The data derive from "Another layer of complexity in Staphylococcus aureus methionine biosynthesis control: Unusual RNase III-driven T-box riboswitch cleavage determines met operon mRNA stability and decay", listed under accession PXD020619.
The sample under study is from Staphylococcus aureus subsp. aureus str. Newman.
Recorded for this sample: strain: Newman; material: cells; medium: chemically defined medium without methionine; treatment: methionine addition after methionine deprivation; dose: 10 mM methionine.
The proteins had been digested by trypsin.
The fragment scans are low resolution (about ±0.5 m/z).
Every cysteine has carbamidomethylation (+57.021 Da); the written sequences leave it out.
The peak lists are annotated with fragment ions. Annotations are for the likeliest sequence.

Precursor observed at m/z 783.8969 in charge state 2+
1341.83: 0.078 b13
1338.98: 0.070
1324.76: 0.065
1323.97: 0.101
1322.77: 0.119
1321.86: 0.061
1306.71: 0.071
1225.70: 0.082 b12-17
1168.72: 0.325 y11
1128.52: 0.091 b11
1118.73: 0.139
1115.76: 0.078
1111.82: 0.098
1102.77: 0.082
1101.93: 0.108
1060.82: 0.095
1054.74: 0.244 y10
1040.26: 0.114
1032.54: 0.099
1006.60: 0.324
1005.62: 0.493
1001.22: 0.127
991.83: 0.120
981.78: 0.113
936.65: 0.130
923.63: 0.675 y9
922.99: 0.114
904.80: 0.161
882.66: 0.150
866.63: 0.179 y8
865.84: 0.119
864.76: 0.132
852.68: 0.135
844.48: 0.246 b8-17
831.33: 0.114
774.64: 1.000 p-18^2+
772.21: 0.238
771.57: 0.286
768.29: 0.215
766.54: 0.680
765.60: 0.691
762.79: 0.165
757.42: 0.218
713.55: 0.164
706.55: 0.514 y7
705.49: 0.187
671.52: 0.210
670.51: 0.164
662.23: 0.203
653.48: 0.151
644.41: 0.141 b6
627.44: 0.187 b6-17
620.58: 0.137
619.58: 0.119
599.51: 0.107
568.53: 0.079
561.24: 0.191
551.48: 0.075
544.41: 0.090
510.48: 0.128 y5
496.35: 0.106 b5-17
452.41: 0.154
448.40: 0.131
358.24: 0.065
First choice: GIDLNMGCPVANVAK[Label:13C(6)15N(2)]
Reliability: 0.99
Modified residues: a heavy SILAC label on K15
Monoisotopic mass: 1565.7785 Da
Intensity explained: 33%
Backbone bonds with an ion: 8 of 14
Observed mass: 1565.779 Da